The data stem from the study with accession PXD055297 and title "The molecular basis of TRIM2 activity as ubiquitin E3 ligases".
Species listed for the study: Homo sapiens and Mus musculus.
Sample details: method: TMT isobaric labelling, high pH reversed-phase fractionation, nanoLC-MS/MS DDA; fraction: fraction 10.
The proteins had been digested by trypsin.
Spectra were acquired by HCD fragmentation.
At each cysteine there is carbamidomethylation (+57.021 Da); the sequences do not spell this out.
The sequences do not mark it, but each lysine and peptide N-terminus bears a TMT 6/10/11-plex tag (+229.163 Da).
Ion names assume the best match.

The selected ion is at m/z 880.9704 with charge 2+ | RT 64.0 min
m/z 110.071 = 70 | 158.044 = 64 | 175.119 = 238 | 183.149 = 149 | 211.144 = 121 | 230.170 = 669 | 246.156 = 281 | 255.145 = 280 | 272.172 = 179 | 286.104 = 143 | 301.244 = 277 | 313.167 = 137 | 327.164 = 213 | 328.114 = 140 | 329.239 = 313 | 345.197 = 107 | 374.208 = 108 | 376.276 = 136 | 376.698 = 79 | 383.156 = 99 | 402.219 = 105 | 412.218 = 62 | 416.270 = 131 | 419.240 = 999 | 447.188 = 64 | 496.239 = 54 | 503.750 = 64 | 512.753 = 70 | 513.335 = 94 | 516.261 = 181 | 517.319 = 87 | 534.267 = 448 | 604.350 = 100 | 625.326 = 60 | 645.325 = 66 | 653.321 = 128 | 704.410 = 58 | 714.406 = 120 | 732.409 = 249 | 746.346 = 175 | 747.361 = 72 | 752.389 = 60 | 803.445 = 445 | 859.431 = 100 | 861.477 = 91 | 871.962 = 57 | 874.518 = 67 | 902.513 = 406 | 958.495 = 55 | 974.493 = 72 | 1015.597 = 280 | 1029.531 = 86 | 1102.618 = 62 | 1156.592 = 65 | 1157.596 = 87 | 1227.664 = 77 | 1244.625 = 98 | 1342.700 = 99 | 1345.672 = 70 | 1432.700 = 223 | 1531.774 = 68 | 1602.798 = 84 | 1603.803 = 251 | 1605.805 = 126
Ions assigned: 175.119 is y1+ +R, 272.172 is y2+ +P, 419.240 is y3+ +F, 534.267 is y4+ +D, 746.346 is y6+ +PD, 859.431 is y7+ +L, 958.495 is y8+ +V, 1029.531 is y9+ +A, 1157.596 is y10+ +Q, 1244.625 is y11+ +S, 1345.672 is y12+ +T, 1432.700 is y13+ +S, 329.239 is b1+ +V, 416.270 is b2+ +S, 517.319 is b3+ +T, 604.350 is b4+ +S, 732.409 is b5+ +Q, 803.445 is b6+ +A, 902.513 is b7+ +V, 1015.597 is b8+ +L, 1342.700 is b11+ +PDD, 255.145 is y2-NH3+, 516.261 is y4-H2O+, 301.244 is a1+, 704.410 is a5+, 874.518 is a7+, 871.962 is precursor-H2O++, 183.149 is internal-LP-CO, 211.144 is internal-LP, 328.114 is internal-PDD, 230.170 is whole tag
Peptide call: VSTSQAVLPDDFPR [confident]
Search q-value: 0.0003
Protein: Insulin-like growth factor 2 (Igf2, P09535)
Species: Mus musculus
Specificity: one end was not made by the enzyme